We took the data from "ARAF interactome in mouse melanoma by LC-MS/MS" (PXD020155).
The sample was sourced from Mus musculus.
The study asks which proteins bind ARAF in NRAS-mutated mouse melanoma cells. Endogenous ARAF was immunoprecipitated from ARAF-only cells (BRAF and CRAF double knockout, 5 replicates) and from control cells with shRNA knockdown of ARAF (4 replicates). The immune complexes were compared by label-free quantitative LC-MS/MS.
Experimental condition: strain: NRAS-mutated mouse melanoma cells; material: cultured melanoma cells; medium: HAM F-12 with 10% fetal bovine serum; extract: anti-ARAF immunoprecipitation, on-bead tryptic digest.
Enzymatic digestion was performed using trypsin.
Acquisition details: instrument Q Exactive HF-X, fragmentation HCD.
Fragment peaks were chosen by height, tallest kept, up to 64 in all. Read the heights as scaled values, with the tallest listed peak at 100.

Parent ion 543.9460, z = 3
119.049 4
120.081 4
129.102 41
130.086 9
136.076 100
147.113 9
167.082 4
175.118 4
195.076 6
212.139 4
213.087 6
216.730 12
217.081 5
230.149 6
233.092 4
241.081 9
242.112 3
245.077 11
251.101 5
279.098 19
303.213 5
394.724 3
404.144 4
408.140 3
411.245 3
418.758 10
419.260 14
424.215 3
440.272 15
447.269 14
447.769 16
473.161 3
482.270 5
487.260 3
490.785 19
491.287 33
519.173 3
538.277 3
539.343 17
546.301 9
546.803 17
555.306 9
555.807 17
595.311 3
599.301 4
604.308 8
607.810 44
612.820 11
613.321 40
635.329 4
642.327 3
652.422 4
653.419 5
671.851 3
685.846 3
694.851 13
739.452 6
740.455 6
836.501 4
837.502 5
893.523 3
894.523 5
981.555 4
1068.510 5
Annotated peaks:
  147.113 y1
  394.724 y6++
  607.810 y10++
  671.851 y11++
  129.102 y1-H2O
  130.086 y1-NH3
  599.301 y10-NH3++
  538.277 p-NH3+++
Ranking:
* ADTKPAEELRGWEK 90%
Modified residues: none
Chemical formula: C71H112N20O24
Monoisotopic mass: 1628.8158 Da
Mass error: +0.2 ppm
Explained intensity: 17%
Cleavages seen: 4 of 13
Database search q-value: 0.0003
Protein match: Protein naked cuticle homolog 1 (Nkd1, Q99MH6)
Species: Mus musculus
Observed mass: 1628.816 Da